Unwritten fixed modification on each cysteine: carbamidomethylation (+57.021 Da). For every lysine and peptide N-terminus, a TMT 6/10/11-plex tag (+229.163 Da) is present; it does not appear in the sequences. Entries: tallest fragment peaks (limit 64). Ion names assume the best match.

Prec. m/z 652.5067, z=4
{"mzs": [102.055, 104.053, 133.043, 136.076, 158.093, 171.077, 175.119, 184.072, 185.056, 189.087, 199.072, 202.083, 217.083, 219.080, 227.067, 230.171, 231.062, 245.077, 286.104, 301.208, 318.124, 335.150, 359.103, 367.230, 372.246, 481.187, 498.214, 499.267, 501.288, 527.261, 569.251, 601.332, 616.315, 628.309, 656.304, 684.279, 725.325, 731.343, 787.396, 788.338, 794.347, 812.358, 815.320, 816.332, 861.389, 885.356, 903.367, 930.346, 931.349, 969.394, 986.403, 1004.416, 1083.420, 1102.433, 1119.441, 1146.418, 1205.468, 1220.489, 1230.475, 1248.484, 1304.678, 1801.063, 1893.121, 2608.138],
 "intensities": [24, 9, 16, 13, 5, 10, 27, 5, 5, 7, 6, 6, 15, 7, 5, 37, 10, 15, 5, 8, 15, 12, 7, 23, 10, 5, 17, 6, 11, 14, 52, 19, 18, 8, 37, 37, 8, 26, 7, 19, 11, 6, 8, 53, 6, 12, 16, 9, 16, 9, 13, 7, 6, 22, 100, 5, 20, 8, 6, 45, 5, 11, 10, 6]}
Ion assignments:
y1 +R	175.12
y2 +C	335.15
y3 +Y	498.21
y4 +A	569.25
y5 +D	684.28
y6 +M	815.32
y7 +D	930.35
y9 +SE	1146.42
b1 +H	367.23
b2 +C	527.26
b3 +E	656.30
b4 +C	816.33
b5 +S	903.37
b6 +T	1004.42
b7 +D	1119.44
b8 +E	1248.48
y1-NH3	158.09
y2-NH3	318.12
y3-NH3	481.19
b5-H2O	885.36
b6-H2O	986.40
b8-H2O	1230.48
a2	499.27
a3	628.31
a4	788.34
a8	1220.49
int ST-H2O	171.08
int NS-H2O	184.07
int ST	189.09
int TD-H2O	199.07
int NS	202.08
int TD	217.08
int DE-H2O	227.07
int DE	245.08
imm(E)	102.06
imm(M)	104.05
imm(C(cam))	133.04
imm(Y)	136.08
tag ion	230.17
Ranked matches:
1. HCECSTDEVNSEDMDAYCR, probability 99%
Modifications: only the fixed ones | Elemental formula: C98[13C]4H156N29[15N]O42S4 | Calculated monoisotopic mass: 2605.9981 Da | Precursor error: -0.1 ppm | Explained intensity: 73% | Backbone bonds with an ion: 16 of 18 | From protein: Integrin beta-1 (ITGB1, P05556) | Protein positions: 499-517 | Organism: Homo sapiens | Order not fixed by the main ion series: V9-N10, S11-E12

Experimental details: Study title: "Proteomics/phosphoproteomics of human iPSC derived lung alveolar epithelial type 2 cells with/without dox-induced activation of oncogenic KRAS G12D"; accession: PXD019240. The specimen is from Homo sapiens. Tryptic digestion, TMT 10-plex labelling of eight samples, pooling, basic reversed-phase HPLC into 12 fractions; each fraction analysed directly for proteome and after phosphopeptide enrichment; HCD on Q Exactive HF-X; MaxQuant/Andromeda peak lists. Conditions of this sample: strain: iPSC line with NKX2-1 GFP and SFTPC tdTomato reporters; material: iPSC-derived alveolar epithelial type 2 cells; genotype: doxycycline-inducible KRAS G12D in AAVS1; extract: whole proteome; tmt mix: doxycycline vs vehicle. Enzyme: trypsin. Data were collected on Q Exactive HF-X. Processing: isotope clusters collapsed and converted to charge 1; other peaks left as measured.